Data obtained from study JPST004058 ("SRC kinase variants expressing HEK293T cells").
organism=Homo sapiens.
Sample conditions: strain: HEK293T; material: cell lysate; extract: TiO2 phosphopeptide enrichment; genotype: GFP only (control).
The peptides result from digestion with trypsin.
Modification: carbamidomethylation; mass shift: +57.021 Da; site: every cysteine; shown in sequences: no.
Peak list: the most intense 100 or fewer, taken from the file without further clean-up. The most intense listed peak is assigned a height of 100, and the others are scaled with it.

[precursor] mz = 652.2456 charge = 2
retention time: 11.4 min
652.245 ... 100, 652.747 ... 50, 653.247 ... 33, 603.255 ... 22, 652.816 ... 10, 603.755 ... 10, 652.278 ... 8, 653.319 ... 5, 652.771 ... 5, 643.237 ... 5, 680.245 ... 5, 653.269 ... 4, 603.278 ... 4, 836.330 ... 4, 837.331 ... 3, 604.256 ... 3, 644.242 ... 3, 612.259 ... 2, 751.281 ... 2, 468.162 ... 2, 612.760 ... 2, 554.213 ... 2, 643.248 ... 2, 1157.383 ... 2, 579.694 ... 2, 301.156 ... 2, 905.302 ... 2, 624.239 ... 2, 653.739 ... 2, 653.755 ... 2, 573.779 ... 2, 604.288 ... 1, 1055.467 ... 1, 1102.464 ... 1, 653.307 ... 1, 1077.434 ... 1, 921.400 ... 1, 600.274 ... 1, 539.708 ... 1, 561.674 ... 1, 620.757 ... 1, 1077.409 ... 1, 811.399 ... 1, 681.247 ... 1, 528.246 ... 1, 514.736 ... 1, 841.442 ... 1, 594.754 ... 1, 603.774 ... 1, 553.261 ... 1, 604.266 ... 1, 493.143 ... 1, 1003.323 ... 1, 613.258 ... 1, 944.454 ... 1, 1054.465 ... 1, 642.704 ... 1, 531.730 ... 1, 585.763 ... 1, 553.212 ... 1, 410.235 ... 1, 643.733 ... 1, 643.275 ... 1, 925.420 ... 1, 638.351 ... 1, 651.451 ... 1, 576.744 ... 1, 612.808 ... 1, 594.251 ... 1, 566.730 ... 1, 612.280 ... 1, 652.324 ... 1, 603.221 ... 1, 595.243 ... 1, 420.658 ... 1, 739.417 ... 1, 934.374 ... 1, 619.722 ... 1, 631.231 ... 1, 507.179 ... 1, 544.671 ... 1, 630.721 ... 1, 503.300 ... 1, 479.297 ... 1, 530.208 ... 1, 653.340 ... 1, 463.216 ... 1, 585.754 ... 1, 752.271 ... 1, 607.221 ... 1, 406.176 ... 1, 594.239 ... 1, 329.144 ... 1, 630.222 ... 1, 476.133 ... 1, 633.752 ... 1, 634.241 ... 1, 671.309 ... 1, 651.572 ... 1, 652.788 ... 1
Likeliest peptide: GSRS[Phospho]PDACMDK
Reliability: strong, 95%
Not ruled out: none found
Mods: phosphorylation on S4 | Elemental formula: C46H79N16O22PS2 | Precursor error: +2.5 ppm | Matched intensity: 59% | Bonds covered: 5 of 10 | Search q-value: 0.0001 | Protein match: Transcription factor TFIIIB component B'' homolog (BDP1, A6H8Y1) | Precursor neutral mass: 1302.477 Da | Order taken from the database: G1-R3, P5-D6, C8-D10
Peak labels: 301.16 = b3 | 468.16 = b4 | 530.21 = b10-H3PO4^2 | 553.21 = y4 | 603.26 = p-H3PO4^2 | 603.76 = p-H3PO4^2 M+1 | 604.26 = p-H3PO4^2 M+2 | 607.22 = y5-NH3 | 624.24 = y5 | 643.24 = p-H2O^2 | 643.73 = p-H2O^2 M+1 | 652.25 = p^2 | 652.75 = p^2 M+1 | 680.25 = b6 | 681.25 = b6 M+1 | 751.28 = b7 | 836.33 = y7 | 837.33 = y7 M+1 | 1003.32 = y8 | 1157.38 = b10